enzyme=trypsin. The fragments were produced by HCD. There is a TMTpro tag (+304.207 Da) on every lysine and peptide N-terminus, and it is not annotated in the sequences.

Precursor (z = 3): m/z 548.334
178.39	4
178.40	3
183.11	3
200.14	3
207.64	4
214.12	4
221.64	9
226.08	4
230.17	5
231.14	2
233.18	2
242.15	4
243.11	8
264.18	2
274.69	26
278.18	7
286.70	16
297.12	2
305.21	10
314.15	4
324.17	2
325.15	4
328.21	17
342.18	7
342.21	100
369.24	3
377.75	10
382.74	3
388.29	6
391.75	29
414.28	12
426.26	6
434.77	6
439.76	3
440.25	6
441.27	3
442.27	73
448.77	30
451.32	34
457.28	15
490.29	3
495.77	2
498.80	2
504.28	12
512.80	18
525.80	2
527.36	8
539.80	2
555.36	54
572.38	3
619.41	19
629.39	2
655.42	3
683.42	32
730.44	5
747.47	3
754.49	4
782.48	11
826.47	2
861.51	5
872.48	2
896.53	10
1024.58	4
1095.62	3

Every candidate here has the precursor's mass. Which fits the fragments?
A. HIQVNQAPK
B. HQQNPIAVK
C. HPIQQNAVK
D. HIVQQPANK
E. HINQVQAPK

HIQVNQAPK, listed as A.

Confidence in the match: 99%
Matched peaks: 214.12 [internal VN], 221.64 [b_1^2], 242.15 [internal IQ], 243.11 [internal NQ], 274.69 [y_2^2], 278.18 [b_2^2], 305.21 [whole tag], 314.15 [internal NQA], 342.18 [internal QVN], 342.21 [b_3^2], 382.74 [b_4-18^2], 391.75 [b_4^2], 414.28 [a_1], 439.76 [b_5-18^2], 440.25 [b_5-17^2], 442.27 [b_1], 448.77 [b_5^2], 451.32 [y_1], 504.28 [b_6-17^2], 512.80 [b_6^2], 527.36 [a_2], 539.80 [b_7-17^2], 555.36 [b_2], 619.41 [y_3], 655.42 [a_3], 683.42 [b_3], 730.44 [y_4-17], 747.47 [y_4], 754.49 [a_4], 782.48 [b_4], 861.51 [y_5], 896.53 [b_5], 1024.58 [b_6], 1095.62 [b_7]